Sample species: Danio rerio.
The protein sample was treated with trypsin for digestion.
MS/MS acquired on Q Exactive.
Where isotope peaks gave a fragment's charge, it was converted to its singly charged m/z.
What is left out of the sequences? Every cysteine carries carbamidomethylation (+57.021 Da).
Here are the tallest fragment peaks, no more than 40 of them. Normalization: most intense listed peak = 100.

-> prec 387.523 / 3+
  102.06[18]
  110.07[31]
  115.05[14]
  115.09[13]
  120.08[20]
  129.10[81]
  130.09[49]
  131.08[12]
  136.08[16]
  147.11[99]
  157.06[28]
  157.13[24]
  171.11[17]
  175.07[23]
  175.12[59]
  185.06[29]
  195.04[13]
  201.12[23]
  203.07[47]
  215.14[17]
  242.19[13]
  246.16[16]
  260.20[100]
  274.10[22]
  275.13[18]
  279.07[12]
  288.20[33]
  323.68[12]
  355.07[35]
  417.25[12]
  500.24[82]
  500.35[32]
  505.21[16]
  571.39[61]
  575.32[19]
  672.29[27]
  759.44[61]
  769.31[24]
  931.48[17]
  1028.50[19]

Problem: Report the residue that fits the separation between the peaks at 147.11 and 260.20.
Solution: The gap comes to 113.09. The residue that fits is leucine or isoleucine (L/I), residue mass 113.08.

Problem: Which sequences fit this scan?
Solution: DNGDLRDDLK, 99%

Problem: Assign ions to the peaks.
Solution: {"147.11": "y1", "260.20": "y2", "323.68": "y5 2+", "759.44": "y6", "931.48": "y8", "129.10": "y1-H2O", "130.09": "y1-NH3", "242.19": "y2-H2O", "1028.50": "y9-NH3", "769.31": "b7-NH3", "500.24": "int. DLRD"}